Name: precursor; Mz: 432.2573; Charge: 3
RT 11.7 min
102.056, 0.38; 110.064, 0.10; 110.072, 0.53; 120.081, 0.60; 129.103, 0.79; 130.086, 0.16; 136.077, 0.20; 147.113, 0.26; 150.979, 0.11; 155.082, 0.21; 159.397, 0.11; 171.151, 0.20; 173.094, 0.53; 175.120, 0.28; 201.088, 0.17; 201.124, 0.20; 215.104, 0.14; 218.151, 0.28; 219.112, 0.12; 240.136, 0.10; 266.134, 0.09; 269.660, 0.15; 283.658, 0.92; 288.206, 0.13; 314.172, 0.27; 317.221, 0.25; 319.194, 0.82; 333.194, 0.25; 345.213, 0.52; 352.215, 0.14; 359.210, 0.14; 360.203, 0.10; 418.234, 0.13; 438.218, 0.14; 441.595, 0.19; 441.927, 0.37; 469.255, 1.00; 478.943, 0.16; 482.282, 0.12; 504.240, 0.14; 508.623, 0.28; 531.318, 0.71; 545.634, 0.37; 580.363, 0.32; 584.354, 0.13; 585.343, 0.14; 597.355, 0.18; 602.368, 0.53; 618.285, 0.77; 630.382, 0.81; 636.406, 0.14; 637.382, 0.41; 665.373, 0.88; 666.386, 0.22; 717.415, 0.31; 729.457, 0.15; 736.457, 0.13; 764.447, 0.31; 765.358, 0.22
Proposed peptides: {"TGRPGPVVVDVAK": "very high, 99%"}
PTMs: none; Theoretical neutral mass: 1293.7405 Da; Share of listed intensity explained: 44%; From protein: Acetolactate synthase (DEACI_2360, A0A8S0VX83); Observed mass: 1293.750 Da
Interpreted peaks:
469.255: b(5)
283.658: b(6)^2
665.373: b(7)
630.382: y(6)
129.103: y(1)-18
531.318: y(5)
637.382: a(7)
764.447: b(8)
218.151: y(2)
314.172: int(VVD)
147.113: y(1)
333.194: b(7)^2
317.221: y(3)
201.124: y(2)-17
597.355: y(12)^2
130.086: y(1)-17
729.457: y(7)
736.457: a(8)
482.282: y(10)-17^2

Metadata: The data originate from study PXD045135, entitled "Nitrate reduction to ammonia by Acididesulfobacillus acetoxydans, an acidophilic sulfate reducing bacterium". Organism(s): Acididesulfobacillus acetoxydans. Conditions of this sample: strain: DSM 29876; material: cells; medium: anoxic basal medium with glycerol and yeast extract; time: mid-exponential phase; treatment: nitrate as electron acceptor (20 mM nitrate). Proteins were subjected to digestion with trypsin. Note that the data were acquired on Orbitrap Exploris 480 with HCD fragmentation.